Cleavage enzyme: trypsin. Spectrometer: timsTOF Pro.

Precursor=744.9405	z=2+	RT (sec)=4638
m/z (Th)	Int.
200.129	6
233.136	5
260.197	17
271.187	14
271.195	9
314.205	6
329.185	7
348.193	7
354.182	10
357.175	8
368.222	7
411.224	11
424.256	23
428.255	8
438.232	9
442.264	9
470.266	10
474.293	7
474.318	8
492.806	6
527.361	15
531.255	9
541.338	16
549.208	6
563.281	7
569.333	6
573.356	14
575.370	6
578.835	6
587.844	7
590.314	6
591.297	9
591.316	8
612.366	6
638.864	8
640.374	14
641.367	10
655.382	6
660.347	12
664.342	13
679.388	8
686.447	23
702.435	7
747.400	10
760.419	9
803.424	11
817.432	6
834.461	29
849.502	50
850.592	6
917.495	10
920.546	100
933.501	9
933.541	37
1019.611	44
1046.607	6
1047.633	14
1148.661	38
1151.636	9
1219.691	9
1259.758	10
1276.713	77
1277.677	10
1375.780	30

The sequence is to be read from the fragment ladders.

Since the precursor at m/z 744.9405 has charge 2+, its neutral mass is 1487.866 Da.

y series, C-terminal end first, starting from the mass of water plus a proton (19.018):
y2 260.197: +241.179 = a gap that fits K + L/I (order open)
y4 474.293: +214.096 = a gap that fits D + V (order open)
y5 573.356: +99.063 = V
y6 686.447: +113.091 = L/I
y7 849.502: +163.055 = Y
y8 920.546: +71.044 = A
y9 1019.611: +99.065 = V
y10 1148.661: +129.050 = E
y11 1219.691: +71.030 = A
y12 1276.713: +57.022 = G
y13 1375.780: +99.067 = V
Last y -> MH+ (whole peptide): 113.09 = L/I

Series: b; read from: N-terminus; start: a proton (1.007):
b? 470.266: +469.259 = a gap of unknown composition
b? 569.333: +99.067 = V
b? 640.374: +71.041 = A
b? 803.424: +163.050 = Y

Combined: LVGAEVAYLV[214.096][241.179]. These steps give only the mass of each gap. Each L may be isoleucine.

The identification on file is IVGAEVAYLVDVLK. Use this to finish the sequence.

DV accounts for the 214.096 gap (calc. 214.095).
LK accounts for the 241.179 gap (calc. 241.179).
Total: 1487.860 Da calculated, 1487.866 Da from the precursor.

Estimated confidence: high
Annotated peaks: y2 at 260.197, int(AYL) at 348.193, int(VGAE) at 357.175, a5 at 442.264, b5 at 470.266, y4 at 474.293, a6 at 541.338, b6 at 569.333, y5 at 573.356, y12++ at 638.864, b7 at 640.374, y13-H2O++ at 679.388, y6 at 686.447, b8 at 803.424, y7 at 849.502, y8 at 920.546, y9 at 1019.611, y10 at 1148.661, y11 at 1219.691, y12 at 1276.713, y13 at 1375.780